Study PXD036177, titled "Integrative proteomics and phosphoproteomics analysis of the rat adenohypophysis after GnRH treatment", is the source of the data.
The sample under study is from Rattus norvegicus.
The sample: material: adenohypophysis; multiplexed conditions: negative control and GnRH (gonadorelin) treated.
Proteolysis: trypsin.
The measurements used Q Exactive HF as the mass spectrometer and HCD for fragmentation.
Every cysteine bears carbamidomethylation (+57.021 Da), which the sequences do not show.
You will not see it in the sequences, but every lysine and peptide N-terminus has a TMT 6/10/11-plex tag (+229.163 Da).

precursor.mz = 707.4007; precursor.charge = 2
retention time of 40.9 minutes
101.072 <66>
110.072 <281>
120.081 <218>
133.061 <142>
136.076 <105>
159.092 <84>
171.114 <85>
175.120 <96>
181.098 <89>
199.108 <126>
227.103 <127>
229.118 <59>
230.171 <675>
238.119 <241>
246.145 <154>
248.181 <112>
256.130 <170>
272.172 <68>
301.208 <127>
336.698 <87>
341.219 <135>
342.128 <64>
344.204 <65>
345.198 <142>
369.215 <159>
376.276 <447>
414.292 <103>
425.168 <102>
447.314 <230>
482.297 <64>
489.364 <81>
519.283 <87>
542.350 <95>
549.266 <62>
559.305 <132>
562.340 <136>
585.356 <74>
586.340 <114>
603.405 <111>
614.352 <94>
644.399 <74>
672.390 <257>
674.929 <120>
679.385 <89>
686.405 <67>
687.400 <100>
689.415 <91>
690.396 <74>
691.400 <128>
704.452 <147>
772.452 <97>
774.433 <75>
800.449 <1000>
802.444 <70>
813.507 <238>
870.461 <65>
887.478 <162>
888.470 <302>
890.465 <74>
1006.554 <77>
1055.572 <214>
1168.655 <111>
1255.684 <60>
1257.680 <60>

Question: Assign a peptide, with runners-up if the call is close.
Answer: GQSGLQPTGLLN
Confidence: confident, 99%
Competing matches: nothing close

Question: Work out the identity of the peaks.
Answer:
mz,ion
101.072,immonium Q
133.061,y1
229.118,y2-NH3
230.171,tag ion
238.119,internal-PTG-H2O
246.145,y2
256.130,internal-PTG
341.219,y3-H2O
369.215,internal-PTGL
482.297,internal-PTGLL
559.305,b4
614.352,y6
644.399,a5
672.390,b5
772.452,a6
800.449,b6
1055.572,b9
1168.655,b10